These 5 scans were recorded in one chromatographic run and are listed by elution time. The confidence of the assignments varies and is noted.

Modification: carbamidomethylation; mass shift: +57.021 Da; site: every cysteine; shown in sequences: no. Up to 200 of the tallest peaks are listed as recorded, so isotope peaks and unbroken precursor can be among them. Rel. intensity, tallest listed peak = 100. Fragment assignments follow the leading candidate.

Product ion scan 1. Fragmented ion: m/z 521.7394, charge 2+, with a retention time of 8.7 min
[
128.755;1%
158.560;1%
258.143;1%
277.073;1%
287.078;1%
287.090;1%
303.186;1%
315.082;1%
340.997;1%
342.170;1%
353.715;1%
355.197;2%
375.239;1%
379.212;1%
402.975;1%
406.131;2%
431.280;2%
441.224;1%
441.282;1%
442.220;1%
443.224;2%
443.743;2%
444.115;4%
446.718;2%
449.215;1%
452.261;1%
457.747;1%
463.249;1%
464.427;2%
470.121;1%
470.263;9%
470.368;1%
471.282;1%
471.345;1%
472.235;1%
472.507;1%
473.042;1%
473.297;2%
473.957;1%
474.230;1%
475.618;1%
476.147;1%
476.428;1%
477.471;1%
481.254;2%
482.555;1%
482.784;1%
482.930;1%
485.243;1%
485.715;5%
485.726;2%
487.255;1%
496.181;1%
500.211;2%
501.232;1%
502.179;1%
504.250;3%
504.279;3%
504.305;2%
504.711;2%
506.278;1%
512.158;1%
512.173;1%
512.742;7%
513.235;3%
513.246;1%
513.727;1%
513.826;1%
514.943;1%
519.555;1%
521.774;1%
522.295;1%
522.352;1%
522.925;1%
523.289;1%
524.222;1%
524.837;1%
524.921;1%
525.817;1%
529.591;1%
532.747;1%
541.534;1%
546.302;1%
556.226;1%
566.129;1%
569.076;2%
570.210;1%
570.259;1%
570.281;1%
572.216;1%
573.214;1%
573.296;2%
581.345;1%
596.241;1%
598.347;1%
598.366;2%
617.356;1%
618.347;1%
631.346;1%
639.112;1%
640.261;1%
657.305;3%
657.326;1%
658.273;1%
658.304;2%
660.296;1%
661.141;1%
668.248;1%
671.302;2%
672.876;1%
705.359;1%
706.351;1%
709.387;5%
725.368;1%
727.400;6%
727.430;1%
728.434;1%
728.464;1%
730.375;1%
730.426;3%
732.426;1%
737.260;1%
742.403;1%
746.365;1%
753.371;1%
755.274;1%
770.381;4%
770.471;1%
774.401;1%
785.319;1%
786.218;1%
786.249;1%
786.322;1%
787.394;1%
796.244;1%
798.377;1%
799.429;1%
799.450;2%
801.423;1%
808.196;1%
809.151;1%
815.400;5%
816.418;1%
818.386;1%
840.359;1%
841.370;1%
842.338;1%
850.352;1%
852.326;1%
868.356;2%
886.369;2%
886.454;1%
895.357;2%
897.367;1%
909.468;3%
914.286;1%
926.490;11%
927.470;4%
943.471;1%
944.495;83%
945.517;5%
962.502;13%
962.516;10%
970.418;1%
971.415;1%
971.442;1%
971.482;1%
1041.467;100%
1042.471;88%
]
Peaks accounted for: 1042.471 [parent] | 512.742 [parent-H2O++] | 770.381 [b7-H3PO4] | 504.279 [y4] | 513.235 [parent-NH3++] | 657.305 [b6-H3PO4] | 573.296 [y5-H2O] | 886.369 [y7] | 868.356 [b7] | 658.304 [b6-H3PO4 iso1] | 668.248 [b5] | 375.239 [y3] | 570.259 [b5-H3PO4] | 705.359 [y6] | 850.352 [b7-H2O] | 441.224 [b4-H3PO4] | 737.260 [b6-H2O] | 755.274 [b6] | 487.255 [y4-NH3] | 513.246 [parent-H2O++ iso1]
Putative peptide: RT[Phospho]NSESLR, about even, 55%; else RTNS[Phospho]ESLR, less likely, 35%
Taxon: Homo sapiens

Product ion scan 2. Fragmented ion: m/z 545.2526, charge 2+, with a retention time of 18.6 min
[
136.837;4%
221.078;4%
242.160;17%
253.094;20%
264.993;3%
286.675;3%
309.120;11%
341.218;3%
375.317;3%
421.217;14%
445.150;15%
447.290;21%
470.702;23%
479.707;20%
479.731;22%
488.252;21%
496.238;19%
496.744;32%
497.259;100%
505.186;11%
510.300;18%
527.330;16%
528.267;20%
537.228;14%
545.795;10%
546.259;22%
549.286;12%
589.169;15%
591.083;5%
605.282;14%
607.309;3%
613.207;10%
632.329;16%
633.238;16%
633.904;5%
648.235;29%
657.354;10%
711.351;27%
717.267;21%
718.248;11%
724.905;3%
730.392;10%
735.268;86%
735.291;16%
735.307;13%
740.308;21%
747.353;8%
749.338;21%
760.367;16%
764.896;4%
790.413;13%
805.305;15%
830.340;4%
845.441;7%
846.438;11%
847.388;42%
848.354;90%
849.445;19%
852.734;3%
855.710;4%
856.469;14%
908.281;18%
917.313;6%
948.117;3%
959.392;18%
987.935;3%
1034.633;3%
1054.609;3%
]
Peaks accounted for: 848.354 [y7] | 735.268 [y6] | 648.235 [y5] | 717.267 [y6-H2O] | 479.707 [y8-H2O++] | 959.392 [y8-NH3] | 718.248 [y6-NH3] | 830.340 [y7-H2O]
Putative peptide: IQISGSNY[Phospho]K, highly likely, 85%; else other, less likely, 15%
Monoisotopic mass: 1088.4903 Da | Taxon: Homo sapiens | Residues the ladder does not order: I1-Q2, G5-K9

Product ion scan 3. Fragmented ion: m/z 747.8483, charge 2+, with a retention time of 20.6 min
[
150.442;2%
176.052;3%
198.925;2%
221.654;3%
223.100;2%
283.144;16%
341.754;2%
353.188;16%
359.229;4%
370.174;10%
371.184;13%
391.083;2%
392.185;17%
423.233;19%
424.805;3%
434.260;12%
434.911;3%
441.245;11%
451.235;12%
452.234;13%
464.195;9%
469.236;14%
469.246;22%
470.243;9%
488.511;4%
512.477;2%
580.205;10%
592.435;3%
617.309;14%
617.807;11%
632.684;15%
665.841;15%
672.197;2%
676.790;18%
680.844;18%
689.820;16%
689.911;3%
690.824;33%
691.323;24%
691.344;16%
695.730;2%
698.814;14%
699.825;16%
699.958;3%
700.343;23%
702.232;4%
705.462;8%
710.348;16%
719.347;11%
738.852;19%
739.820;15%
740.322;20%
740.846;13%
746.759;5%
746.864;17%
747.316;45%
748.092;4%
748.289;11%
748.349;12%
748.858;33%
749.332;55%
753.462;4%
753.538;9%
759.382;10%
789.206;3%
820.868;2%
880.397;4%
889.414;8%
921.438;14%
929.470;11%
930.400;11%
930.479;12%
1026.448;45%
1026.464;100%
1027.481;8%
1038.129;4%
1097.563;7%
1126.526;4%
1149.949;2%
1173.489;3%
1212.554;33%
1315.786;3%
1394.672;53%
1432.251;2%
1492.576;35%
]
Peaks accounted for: 1026.448 [y10] | 690.824 [y14++] | 1212.554 [y12] | 691.323 [y14++ iso1] | 738.852 [parent-H2O++] | 283.144 [b4] | 469.236 [b6] | 434.260 [y4] | 451.235 [b6-H2O] | 719.347 [y15++] | 441.245 [a6] | 370.174 [b5] | 470.243 [b6 iso1]
Putative peptide: GGPASVPSSS[Phospho]PGTSVK, about even, 50%; else GGPASVPSS[Phospho]SPGTSVK, less likely, 20%; else GGPASVPS[Phospho]SSPGTSVK, less likely, 10%; else GGPASVPSSSPGTS[Phospho]VK, less likely, 5%; else other, less likely, 15%
Taxon: Homo sapiens

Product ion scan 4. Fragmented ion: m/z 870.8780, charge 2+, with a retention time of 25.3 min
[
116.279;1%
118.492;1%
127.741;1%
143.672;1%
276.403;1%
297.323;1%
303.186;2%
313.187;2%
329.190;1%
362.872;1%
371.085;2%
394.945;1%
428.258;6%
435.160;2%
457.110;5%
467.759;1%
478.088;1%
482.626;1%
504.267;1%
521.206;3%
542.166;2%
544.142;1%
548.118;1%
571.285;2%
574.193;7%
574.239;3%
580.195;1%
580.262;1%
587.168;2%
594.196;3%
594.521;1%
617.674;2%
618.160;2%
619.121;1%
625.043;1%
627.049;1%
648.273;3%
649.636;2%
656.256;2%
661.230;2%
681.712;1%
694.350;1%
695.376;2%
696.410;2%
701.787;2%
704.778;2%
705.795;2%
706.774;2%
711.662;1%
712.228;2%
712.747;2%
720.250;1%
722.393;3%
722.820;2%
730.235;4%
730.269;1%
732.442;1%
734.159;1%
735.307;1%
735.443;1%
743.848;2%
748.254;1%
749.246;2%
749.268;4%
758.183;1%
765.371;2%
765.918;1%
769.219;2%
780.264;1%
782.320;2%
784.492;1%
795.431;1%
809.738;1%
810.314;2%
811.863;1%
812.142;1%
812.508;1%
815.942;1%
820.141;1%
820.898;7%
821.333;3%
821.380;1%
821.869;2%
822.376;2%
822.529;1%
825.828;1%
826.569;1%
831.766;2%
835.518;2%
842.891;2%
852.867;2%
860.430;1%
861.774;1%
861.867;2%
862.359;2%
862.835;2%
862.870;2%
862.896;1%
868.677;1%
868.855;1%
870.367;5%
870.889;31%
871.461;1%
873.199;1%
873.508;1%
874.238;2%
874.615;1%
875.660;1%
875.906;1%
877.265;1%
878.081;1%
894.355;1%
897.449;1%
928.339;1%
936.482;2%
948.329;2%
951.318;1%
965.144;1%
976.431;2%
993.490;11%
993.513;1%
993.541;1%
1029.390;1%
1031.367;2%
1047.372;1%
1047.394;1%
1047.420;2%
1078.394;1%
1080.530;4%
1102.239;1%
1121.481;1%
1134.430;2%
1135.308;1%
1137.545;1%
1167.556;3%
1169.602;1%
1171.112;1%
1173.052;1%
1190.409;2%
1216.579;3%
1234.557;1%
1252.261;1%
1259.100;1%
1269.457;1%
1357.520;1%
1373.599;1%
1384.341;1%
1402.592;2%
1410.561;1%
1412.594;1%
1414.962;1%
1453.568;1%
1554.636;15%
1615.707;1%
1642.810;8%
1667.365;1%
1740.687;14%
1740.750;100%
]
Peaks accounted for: 1740.750 [parent] | 1554.636 [y14] | 993.490 [y9] | 574.193 [b5] | 730.235 [b7-H2O] | 1080.530 [y10] | 1167.556 [y11] | 821.333 [y15++] | 661.230 [b6] | 705.795 [y12++] | 861.867 [parent-H2O++] | 1134.430 [b11] | 821.869 [parent-H3PO4++] | 822.376 [parent-H3PO4++ iso1] | 1047.420 [b10] | 1029.390 [b10-H2O] | 694.350 [y6] | 748.254 [b7] | 928.339 [b9-H2O] | 1410.561 [y12]
Putative peptide: VSSGY[Phospho]SSPTTSEMSIK, almost certain, 99%
Monoisotopic mass: 1739.7325 Da | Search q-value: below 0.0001 | Taxon: Homo sapiens | Residues the ladder does not order: S3-G4, P8-T10, E12-K16

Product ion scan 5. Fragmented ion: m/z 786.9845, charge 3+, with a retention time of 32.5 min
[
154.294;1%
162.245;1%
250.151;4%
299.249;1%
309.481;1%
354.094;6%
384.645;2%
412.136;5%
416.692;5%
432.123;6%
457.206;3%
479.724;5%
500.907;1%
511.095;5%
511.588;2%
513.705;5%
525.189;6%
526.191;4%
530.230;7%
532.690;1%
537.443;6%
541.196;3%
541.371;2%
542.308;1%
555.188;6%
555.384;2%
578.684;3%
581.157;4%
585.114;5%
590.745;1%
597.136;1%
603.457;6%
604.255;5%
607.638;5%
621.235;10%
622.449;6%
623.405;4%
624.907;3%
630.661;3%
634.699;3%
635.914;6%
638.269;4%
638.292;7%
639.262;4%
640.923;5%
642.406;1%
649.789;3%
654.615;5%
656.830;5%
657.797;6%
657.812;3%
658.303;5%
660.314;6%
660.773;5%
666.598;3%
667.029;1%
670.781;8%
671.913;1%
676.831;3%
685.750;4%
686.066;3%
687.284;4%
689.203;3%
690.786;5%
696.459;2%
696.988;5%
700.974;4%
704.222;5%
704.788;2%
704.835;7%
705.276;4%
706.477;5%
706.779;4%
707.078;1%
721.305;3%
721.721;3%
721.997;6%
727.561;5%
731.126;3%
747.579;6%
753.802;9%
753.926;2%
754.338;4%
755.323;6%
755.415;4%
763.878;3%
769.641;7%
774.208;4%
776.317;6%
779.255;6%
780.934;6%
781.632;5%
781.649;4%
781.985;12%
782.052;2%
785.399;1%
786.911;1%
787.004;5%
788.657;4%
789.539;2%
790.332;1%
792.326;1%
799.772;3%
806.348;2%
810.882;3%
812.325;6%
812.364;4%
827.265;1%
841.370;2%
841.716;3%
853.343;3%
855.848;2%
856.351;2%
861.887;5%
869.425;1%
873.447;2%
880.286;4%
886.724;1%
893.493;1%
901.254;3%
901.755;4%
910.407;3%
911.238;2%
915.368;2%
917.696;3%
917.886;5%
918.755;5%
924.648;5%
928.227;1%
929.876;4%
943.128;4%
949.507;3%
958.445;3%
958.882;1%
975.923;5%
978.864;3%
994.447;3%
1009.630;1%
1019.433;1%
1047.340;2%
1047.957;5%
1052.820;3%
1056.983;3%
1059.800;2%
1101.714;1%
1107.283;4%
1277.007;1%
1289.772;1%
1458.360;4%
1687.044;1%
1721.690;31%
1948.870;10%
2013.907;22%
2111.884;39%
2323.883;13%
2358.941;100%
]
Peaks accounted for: 2358.941 [parent] | 2111.884 [y18] | 1721.690 [y15] | 2013.907 [y18-H3PO4] | 621.235 [b5-NH3] | 753.802 [y13++] | 755.323 [b14++] | 604.255 [y10++] | 917.886 [y16++] | 812.364 [y15-H3PO4++] | 250.151 [y4-NH3++] | 705.276 [y12++] | 929.876 [b17-H3PO4++] | 721.305 [b6-H2O] | 853.343 [b7] | 978.864 [b17++] | 1019.433 [b9-H2O]
Putative peptide: SCYNLTNPSDSGRGS[Phospho]S[Phospho]LLDR, about even, 55%; else SCYNLTNPSDS[Phospho]GRGSS[Phospho]LLDR, less likely, 15%; else SCYNLTNPSDS[Phospho]GRGS[Phospho]SLLDR, less likely, 10%; else other, less likely, 20%

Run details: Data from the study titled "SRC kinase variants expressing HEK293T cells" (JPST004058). Sample organism: Homo sapiens. Protein digestion was performed with trypsin.